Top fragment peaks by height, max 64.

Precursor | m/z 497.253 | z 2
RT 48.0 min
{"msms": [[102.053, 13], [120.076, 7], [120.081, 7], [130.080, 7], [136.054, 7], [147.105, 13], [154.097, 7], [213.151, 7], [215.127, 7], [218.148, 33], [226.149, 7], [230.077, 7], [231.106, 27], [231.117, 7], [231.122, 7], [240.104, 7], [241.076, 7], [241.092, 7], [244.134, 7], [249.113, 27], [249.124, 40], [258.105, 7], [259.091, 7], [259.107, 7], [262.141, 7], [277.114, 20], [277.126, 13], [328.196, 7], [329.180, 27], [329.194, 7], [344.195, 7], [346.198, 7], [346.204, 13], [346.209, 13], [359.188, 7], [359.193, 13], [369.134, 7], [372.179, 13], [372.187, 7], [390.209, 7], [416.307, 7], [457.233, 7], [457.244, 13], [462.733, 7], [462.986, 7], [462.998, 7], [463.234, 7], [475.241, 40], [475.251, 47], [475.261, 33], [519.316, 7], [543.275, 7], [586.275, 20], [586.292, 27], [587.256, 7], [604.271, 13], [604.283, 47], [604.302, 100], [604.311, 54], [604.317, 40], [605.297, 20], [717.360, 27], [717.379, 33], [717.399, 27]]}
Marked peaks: Imm-F (120.08), y2 (218.15), a2 (249.12), b2-H2O (259.11), b2 (277.11), y3-H2O (328.20), y3-NH3 (329.18), y3 (346.21), y6^2 (359.19), LEE internal (372.18), b3-H2O (372.19), b3 (390.21), y4-H2O (457.24), y4 (475.25), y5-H2O (586.28), y5-NH3 (587.26), y5 (604.30), y6 (717.38)
Likeliest peptide: EFLEEQAK 0.98
Theoretical neutral mass: 992.4815 Da
Explained intensity: 40%
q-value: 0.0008
Protein: Cytochrome c oxidase subunit (COX90, Q8LK22)
Protein's organism: Chlamydomonas reinhardtii

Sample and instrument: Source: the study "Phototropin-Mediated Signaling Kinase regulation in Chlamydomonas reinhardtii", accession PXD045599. This one is from Chlamydomonas reinhardtii. The digest was prepared with trypsin. The instrument in this experiment was TripleTOF 5600.